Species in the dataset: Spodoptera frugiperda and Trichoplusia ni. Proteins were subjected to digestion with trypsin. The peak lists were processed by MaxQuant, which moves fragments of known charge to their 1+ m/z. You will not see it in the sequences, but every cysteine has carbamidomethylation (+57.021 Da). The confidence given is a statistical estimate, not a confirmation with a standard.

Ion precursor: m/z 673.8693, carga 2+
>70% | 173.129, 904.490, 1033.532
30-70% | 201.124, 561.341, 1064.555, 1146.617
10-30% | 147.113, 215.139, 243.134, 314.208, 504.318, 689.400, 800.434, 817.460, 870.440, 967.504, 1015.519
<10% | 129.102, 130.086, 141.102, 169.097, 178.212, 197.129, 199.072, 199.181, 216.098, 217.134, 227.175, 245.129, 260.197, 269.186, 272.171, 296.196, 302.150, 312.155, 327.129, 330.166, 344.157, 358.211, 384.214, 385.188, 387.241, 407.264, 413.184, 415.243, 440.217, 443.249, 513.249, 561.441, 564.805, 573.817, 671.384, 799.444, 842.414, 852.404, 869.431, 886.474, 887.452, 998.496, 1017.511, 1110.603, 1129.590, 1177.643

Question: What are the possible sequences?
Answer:
- SLLESQQGPFLK, probability 99%

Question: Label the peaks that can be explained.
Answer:
ion	m/z
y8	904.490
y9	1033.532
a2	173.129
b2	201.124
y10	1146.617
y5	561.341
y4	504.318
y6	689.400
y9-H2O	1015.519
LE internal	243.134
b3	314.208
LE-CO internal	215.139
y7-NH3	800.434
y7	817.460
y1	147.113
y2	260.197
y10-NH3	1129.590
b4	443.249
LES internal	330.166
GPF internal	302.150
y1-NH3	130.086
y1-H2O	129.102
LL-CO internal	199.181
SQ internal	216.098
y3	407.264
LL internal	227.175
PF internal	245.129
PF-CO internal	217.134
SQQ internal	344.157
LES-H2O internal	312.155
y8-H2O	886.474
y10^2	573.817
b3-H2O	296.196
PFL internal	358.211
y10-H2O^2	564.805

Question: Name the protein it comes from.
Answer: Small ribosomal subunit protein uS15m (LOC113494267, A0A7E5VJ66, Trichoplusia ni), residues 205 to 216.